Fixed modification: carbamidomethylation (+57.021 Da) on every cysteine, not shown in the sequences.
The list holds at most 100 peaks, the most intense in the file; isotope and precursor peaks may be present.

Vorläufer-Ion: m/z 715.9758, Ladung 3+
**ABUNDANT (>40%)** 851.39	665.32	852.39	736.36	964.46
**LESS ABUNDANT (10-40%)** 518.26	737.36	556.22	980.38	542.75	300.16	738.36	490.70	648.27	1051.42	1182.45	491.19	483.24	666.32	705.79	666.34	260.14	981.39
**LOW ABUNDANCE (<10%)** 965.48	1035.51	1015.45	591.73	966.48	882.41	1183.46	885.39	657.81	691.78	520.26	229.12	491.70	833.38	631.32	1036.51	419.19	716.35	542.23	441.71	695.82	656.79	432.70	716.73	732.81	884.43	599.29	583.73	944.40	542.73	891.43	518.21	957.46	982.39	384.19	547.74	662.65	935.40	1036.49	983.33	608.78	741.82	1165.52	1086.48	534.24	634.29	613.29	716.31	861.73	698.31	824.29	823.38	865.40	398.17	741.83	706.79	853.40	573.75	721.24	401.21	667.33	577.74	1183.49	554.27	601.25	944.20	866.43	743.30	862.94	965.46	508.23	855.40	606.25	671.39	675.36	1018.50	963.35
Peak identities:
mz,ion
518.26,y4
665.32,y5
736.36,y6
851.39,y7
964.46,y8
1035.51,y9
698.31,y12++
260.14,b2
980.38,b9
490.70,b9++
556.22,b10++
1182.45,b11
591.73,b11++
648.27,b12++
705.79,b13++
833.38,y7-H2O
554.27,b6-H3PO4
882.41,b9-H3PO4
963.35,b9-NH3
441.71,b9-H3PO4++
542.75,b11-H3PO4++
599.29,b12-H3PO4++
823.38,b16-H3PO4++
229.12,internal LD
300.16,internal ALD
666.32,y5 isotope
667.33,y5 2nd isotope
737.36,y6 isotope
738.36,y6 2nd isotope
852.39,y7 isotope
853.40,y7 2nd isotope
965.46,y8 isotope
981.39,b9 isotope
982.39,b9 2nd isotope
1036.51,y9 isotope
1183.46,b11 isotope
Candidates, best first:
  MKPAGS[Phospho]VNDMALDAFDLDR 0.99
PTMs: phosphorylation on S6
Formula: C87H141N24O33PS2
Mass error: -10.1 ppm
Share of listed intensity explained: 65%
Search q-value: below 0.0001
Protein: Ena/VASP-like protein (EVL, Q9UI08)
Organism: Homo sapiens
Measured neutral mass: 2144.906 Da
Residues the ladder does not order: M1-K2, P3-V7, N8-D9, D16-R19

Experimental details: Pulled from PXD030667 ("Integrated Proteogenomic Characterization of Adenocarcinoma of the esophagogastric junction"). The sample was obtained from Homo sapiens. Enzyme: trypsin. The measurements were made on autoflex.